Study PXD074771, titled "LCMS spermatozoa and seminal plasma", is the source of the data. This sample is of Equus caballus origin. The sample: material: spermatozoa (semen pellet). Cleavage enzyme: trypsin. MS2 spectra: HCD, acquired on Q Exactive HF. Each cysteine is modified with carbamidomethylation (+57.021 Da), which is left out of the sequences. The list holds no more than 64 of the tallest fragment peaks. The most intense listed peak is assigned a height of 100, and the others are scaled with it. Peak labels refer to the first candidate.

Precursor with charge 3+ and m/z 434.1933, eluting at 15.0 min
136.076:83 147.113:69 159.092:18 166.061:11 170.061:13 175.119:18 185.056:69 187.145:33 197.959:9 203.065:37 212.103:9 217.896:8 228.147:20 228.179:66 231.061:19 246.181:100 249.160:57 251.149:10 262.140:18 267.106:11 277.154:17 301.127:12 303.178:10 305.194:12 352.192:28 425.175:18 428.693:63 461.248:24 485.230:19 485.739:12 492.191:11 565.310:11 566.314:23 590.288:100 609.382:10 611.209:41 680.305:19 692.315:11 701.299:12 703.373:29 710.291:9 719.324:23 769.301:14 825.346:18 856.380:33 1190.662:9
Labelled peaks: 147.113: y1 +K | 246.181: y2 +V | 719.324: y6 | 856.380: y7 +H | 428.693: y7 2+ | 485.230: y8 2+ +I | 231.061: b2 +DD | 825.346: b7 | 203.065: a2
Plausible peptides:
  DDTIHENDDVK | 0.99
Formula: C52H81N15O24; Calculated monoisotopic mass: 1299.5579 Da; Mass error: +0.1 ppm; Share of listed intensity explained: 30%; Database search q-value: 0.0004; Protein: Cytochrome b-c1 complex subunit 7 (UQCRB, F6Z0Q3); Location: 3-13; Species: Equus caballus